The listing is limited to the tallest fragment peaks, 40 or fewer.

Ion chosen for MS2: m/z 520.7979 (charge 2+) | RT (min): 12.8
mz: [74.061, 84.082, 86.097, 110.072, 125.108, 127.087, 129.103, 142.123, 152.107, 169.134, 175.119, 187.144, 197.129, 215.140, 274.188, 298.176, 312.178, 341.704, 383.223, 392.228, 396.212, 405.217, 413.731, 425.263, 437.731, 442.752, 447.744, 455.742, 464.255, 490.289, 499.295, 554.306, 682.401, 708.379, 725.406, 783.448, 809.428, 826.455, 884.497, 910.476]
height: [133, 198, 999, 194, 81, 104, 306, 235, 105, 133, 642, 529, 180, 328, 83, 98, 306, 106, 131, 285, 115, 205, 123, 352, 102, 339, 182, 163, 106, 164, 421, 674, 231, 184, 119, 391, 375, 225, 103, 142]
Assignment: LTTK(+43.01)ELHR
Confidence: strong, 85%
Not ruled out: (+43.01)-LTTKELHR [very weak, 5%]
Calculated mass: 1039.5774 Da
Precursor error: +3.7 ppm
Bonds covered: 7 of 7
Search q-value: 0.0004
From protein: 5-methyltetrahydropteroyltriglutamate--homocysteine methyltransferase (metE, A0A0S4KPR4)
Taxon: Candidatus Nitrospira
Fragment annotation (best match):
* 175.12 = y1
* 312.18 = y2
* 425.26 = y3
* 554.31 = y4
* 725.41 = y5
* 826.46 = y6
* 413.73 = y6 2+
* 464.26 = y7 2+
* 215.14 = b2
* 708.38 = y5-NH3
* 809.43 = y6-NH3
* 405.22 = y6-NH3 2+
* 910.48 = y7-NH3
* 455.74 = y7-NH3 2+
* 197.13 = b2-H2O
* 298.18 = b3-H2O
* 187.14 = a2
* 74.06 = Imm-T
* 86.10 = Imm-L/I
* 110.07 = Imm-H

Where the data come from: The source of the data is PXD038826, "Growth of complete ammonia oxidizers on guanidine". Sample organism: Candidatus Nitrospira inopinata. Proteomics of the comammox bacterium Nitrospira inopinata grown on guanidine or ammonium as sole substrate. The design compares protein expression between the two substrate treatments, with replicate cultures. Protein cleavage by trypsin. Setup: Q Exactive HF, HCD.